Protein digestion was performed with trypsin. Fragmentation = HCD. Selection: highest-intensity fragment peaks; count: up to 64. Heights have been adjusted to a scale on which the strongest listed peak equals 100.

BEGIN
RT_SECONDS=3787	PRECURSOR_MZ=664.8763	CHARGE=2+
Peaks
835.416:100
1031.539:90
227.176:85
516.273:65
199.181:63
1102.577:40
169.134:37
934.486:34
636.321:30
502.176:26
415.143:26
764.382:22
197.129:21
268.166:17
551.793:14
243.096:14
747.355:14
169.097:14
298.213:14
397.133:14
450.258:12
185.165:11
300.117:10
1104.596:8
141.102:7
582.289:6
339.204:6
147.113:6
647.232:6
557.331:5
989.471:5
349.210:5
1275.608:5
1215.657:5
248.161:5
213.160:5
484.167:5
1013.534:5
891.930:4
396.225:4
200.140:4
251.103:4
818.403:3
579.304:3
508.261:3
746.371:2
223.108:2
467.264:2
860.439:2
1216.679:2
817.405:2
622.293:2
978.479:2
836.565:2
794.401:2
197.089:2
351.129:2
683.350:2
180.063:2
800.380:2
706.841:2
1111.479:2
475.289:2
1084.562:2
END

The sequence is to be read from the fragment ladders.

Neutral precursor mass: 1327.738 Da, from m/z 664.8763 at charge 2+.

y series, reading in from the C-terminus, initial value water plus a proton (19.018):
y1 147.113: +128.095 = K
y2 248.161: +101.048 = T
y3 349.210: +101.049 = T
y4 450.258: +101.048 = T
y5 579.304: +129.046 = E
y6 636.321: +57.017 = G
y7 764.382: +128.061 = Q
y8 835.416: +71.034 = A
y9 934.486: +99.070 = V
y10 1031.539: +97.053 = P
y11 1102.577: +71.038 = A
y12 1215.657: +113.080 = L/I
From the last y ion up to MH+: 113.09 = L/I

b ladder from the N-terminus, baseline proton = 1.007:
b2 227.176: +226.169 = possibly L/I + L/I
b3 298.213: +71.037 = A

It matches ILAPVAQGETTTK, which is 1327.735 Da by calculation. The masses do not tell L from I, so that choice is not read from the ladders.

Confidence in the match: 0.99
Fragment ions: y1 147.113 | y2 248.161 | y3 349.210 | y4 450.258 | y5 579.304 | y6 636.321 | y7 764.382 | y8 835.416 | y9 934.486 | y10 1031.539 | y10++ 516.273 | y11 1102.577 | y11++ 551.793 | y12 1215.657 | b2 227.176 | b3 298.213 | y7-H2O 746.371 | y7-NH3 747.355 | y8-H2O 817.405 | y10-H2O 1013.534 | y11-H2O 1084.562 | a2 199.181 | AP-CO internal 141.102 | AP internal 169.097 | PV-CO internal 169.134 | PV internal 197.129 | APV internal 268.166 | APVA internal 339.204 | PVAQ internal 396.225 | PVAQGE internal 582.289